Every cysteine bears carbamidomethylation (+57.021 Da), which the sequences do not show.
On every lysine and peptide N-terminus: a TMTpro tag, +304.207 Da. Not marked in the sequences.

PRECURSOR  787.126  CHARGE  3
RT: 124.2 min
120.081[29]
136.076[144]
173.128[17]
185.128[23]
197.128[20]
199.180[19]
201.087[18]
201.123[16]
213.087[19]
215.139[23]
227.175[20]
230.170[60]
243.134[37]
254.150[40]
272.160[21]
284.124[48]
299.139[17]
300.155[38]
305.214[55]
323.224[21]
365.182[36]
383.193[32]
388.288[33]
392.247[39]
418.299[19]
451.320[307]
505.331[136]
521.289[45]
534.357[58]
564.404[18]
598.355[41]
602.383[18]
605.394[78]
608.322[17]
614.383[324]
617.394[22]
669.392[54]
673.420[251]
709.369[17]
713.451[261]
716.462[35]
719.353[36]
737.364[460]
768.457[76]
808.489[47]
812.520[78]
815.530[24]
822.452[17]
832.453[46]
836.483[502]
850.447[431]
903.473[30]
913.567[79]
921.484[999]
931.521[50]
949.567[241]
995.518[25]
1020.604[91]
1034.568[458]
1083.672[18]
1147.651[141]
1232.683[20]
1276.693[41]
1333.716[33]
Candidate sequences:
  TDSEIALLEGLTVVYK (near certain)
Formula: C95[13C]14H181N19[15N]4O33
Calculated monoisotopic mass: 2358.3543 Da
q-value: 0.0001
Protein's organism: Mus musculus
Observed mass: 2358.356 Da
Order not shown by the fragments: T1-D2
Peak assignments:
120.081[29] = none
136.076[144] = Imm-Y
173.128[17] = int. TV-CO
185.128[23] = int. IA
197.128[20] = int. LT-H2O
199.180[19] = int. LL-CO
201.087[18] = none
201.123[16] = int. TV
213.087[19] = none
215.139[23] = int. LT
227.175[20] = int. LL
230.170[60] = none
243.134[37] = int. EI
254.150[40] = int. GLT-H2O
272.160[21] = int. GLT
284.124[48] = none
299.139[17] = none
300.155[38] = int. LEG
305.214[55] = tag ion
323.224[21] = none
365.182[36] = none
383.193[32] = none
388.288[33] = none
392.247[39] = none
418.299[19] = none
451.320[307] = y1
505.331[136] = none
521.289[45] = b2
534.357[58] = none
564.404[18] = none
598.355[41] = none
602.383[18] = none
605.394[78] = none
608.322[17] = b3
614.383[324] = y2
617.394[22] = none
669.392[54] = none
673.420[251] = none
709.369[17] = a4
713.451[261] = y3
716.462[35] = none
719.353[36] = b4-H2O
737.364[460] = b4
768.457[76] = none
808.489[47] = none
812.520[78] = y4
815.530[24] = none
822.452[17] = a5
832.453[46] = none
836.483[502] = none
850.447[431] = b5
903.473[30] = b6-H2O
913.567[79] = y5
921.484[999] = b6
931.521[50] = none
949.567[241] = none
995.518[25] = none
1020.604[91] = none
1034.568[458] = b7
1083.672[18] = y7
1147.651[141] = b8
1232.683[20] = none
1276.693[41] = b9
1333.716[33] = b10
Likely co-fragmented peptide: SIPAYLAETLYYAM[Oxidation]K (3+, m/z 786.77): 505.33 = b2; 598.36 = y2; 602.38 = b3; 669.39 = y3; 673.42 = b4; 832.45 = y4; 836.48 = b5; 949.57 = b6; 995.52 = y5; 1020.60 = b7

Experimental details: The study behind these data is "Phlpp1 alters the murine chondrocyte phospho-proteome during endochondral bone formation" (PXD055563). The sample derives from Mus musculus. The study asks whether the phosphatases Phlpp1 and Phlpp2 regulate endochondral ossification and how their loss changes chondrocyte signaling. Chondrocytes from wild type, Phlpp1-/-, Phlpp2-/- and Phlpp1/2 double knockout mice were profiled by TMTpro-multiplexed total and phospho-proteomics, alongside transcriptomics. Conditions of this sample: material: chondrocytes; extract: total protein (unenriched); fraction: 07. Peptides were generated by digestion with trypsin. The mass spectrometer was Orbitrap Fusion Lumos.